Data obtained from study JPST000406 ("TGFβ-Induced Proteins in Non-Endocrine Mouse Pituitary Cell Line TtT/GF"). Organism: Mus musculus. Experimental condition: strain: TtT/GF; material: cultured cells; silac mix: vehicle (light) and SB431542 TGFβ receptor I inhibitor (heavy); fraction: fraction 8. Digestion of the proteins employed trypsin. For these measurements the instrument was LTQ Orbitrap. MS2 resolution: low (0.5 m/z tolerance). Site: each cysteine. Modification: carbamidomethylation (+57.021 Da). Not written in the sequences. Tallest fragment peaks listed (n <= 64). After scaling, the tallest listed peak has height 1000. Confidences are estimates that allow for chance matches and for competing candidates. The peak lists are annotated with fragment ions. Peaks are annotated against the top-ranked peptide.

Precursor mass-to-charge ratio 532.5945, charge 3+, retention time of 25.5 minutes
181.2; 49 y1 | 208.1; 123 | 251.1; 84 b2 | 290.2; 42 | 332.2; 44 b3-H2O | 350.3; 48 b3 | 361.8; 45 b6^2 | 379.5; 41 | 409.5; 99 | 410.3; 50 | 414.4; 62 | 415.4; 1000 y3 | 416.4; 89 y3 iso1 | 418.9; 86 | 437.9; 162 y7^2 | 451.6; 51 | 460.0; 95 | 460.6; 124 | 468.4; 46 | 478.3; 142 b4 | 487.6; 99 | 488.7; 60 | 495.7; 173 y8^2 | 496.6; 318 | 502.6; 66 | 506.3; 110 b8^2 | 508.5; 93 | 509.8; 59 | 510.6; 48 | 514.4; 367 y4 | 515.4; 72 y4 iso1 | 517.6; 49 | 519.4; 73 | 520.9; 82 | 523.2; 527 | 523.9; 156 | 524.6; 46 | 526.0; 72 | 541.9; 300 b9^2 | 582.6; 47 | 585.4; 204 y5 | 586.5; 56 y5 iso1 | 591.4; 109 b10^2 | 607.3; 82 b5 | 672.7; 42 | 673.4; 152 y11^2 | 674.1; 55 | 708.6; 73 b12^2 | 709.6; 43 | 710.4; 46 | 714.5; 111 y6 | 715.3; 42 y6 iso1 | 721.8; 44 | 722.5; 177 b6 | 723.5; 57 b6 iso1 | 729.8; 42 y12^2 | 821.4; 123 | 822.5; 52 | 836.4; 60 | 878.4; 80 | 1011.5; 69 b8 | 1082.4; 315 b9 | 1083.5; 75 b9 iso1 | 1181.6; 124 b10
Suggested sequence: HLVQEDCEAVPHR[+6.0201]
Assignment confidence: near certain
Theoretical neutral mass: 1594.7618 Da | Precursor error: -0.1 ppm | Matched intensity: 58% | Bonds covered: 11 of 12 | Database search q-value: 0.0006 | Source protein: Protein arginine N-methyltransferase 7 (Prmt7, Q922X9) | Location: 165-177 | Protein's organism: Mus musculus